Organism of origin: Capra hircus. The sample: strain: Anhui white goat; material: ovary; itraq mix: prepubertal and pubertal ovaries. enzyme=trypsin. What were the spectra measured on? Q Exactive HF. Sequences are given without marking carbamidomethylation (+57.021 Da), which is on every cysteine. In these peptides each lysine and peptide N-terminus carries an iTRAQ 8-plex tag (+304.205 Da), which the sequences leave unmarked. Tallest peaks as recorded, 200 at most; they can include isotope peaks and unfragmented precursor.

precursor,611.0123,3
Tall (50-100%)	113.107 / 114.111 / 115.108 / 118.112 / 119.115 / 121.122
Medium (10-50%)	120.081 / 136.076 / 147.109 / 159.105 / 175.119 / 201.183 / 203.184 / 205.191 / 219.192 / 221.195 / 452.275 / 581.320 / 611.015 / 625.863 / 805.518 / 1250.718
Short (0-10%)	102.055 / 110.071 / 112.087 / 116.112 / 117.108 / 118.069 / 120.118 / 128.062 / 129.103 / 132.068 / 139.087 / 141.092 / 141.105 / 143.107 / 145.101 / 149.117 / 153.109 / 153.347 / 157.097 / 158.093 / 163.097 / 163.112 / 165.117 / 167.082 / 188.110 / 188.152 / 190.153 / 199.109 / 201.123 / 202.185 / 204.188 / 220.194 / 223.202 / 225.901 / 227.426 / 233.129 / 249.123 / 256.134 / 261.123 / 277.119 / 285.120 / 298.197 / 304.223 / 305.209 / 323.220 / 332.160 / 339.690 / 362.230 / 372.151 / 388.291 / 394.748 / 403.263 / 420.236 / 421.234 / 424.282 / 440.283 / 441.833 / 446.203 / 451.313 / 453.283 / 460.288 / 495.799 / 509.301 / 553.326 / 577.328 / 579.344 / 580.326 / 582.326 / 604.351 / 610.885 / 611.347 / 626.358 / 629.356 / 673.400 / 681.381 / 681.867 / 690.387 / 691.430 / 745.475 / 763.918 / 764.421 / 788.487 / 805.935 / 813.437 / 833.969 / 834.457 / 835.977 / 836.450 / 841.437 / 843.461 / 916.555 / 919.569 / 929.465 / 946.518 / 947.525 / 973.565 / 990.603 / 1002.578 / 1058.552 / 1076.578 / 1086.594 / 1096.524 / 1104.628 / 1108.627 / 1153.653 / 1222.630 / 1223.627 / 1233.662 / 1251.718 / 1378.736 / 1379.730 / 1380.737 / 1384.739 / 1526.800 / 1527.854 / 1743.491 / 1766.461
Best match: FEPYANPTKR (prob. 0.99)
Theoretical neutral mass: 1830.0249 Da; Mass error: -5.4 ppm; Backbone bonds with an ion: 7 of 9
Labelled peaks: 119.115 = tag reporter | 121.122 = tag reporter | 118.112 = tag reporter | 114.111 = tag reporter | 113.107 = tag reporter | 115.108 = tag reporter | 581.320 = b2 | 625.863 = y8^2 | 452.275 = b1 | 805.518 = y4 | 175.119 = y1 | 1250.718 = y8 | 136.076 = Y immonium | 611.015 = parent^3 | 990.603 = y6 | 611.347 = parent^3 M+1 | 403.263 = y4^2 | 919.569 = y5 | 424.282 = a1 | 1251.718 = y8 M+1 | 788.487 = y4-17 | 841.437 = b4 | 553.326 = a2 | 582.326 = b2 M+1 | 102.055 = E immonium | 332.160 = PYA internal | 681.381 = y9-18^2 | 116.112 = tag reporter | 1153.653 = y7 | 120.118 = tag reporter | 1380.737 = y9 M+1 | 446.203 = PYAN internal | 690.387 = y9^2 | 394.748 = y4-17^2 | 577.328 = y7^2 | 112.087 = R-17 immonium | 1379.730 = y9 | 158.093 = y1-17 | 460.288 = y5^2 | 495.799 = y6^2 | 973.565 = y6-17 | 691.430 = y3-17 | 681.867 = y9-17^2 | 117.108 = tag reporter | 453.283 = b1 M+1